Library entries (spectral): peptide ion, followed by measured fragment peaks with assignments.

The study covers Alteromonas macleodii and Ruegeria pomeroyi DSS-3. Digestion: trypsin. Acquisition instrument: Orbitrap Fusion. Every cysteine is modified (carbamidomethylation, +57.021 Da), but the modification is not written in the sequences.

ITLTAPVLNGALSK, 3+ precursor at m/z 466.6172
[157.133, 41]
[158.092, 14]
[159.092, 11]
[169.097, 38]
[169.133, 23]
[173.128, 25]
[175.119, 59]
[185.092, 16]
[185.128, 17]
[187.087, 19]
[187.144, 32] a_2
[197.128, 37] b_2-H2O
[201.123, 33] y_4-NH3(2+)
[213.087, 91]
[215.140, 24] b_2
[216.098, 16]
[230.132, 12]
[234.145, 32] y_2
[240.134, 26]
[243.108, 30] internal NGA
[246.155, 13]
[258.125, 14]
[268.165, 13] internal APV
[272.171, 15]
[298.175, 30]
[300.118, 18]
[310.213, 12] b_3-H2O
[311.171, 23]
[317.193, 43]
[326.170, 100]
[343.206, 17]
[347.228, 19] y_3
[351.203, 17]
[356.191, 12] internal LNGA
[369.213, 29] internal TAPV
[379.702, 20]
[383.245, 25]
[387.223, 11] internal TLTA
[411.261, 26] b_4-H2O
[413.202, 26]
[439.255, 25]
[448.233, 57]
[464.288, 12]
[475.288, 26] y_5
[476.282, 21] y_10-H2O(2+)
[480.269, 23]
[482.298, 24] b_5-H2O
[498.296, 12]
[500.310, 16] b_5
[508.274, 11]
[519.270, 56]
[526.288, 23]
[532.820, 15]
[579.343, 15] b_6-H2O
[589.330, 48] y_6
[590.308, 73]
[623.364, 11]
[631.868, 12]
[661.343, 54]
[666.367, 16]
[702.412, 34] y_7
[758.396, 92]
[813.430, 11]
[928.462, 17]
Reliability: 0.99

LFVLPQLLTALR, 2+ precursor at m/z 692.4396
[152.056, 3]
[155.081, 3]
[157.133, 14] internal AL-CO
[159.077, 3]
[159.091, 5]
[169.097, 5]
[171.112, 3]
[175.119, 18] y_1
[183.148, 4] internal LP-CO
[185.129, 13] internal AL
[185.165, 5]
[201.123, 11]
[211.144, 4] internal LP
[226.119, 6] internal PQ
[233.164, 33] a_2
[242.149, 4] internal QL
[246.156, 3]
[261.159, 90] b_2
[282.109, 5]
[286.140, 5]
[331.210, 12]
[339.202, 5] internal LPQ
[360.228, 25] b_3
[456.289, 11] y_8(2+)
[460.287, 4] y_4
[576.292, 4]
[686.451, 5] y_6
[767.386, 4]
[791.384, 15]
[911.562, 100] y_8
[1024.646, 17] y_9
[1123.726, 6] y_10
[1124.728, 7] y_10 isotope
[1191.548, 6]
Reliability: 0.99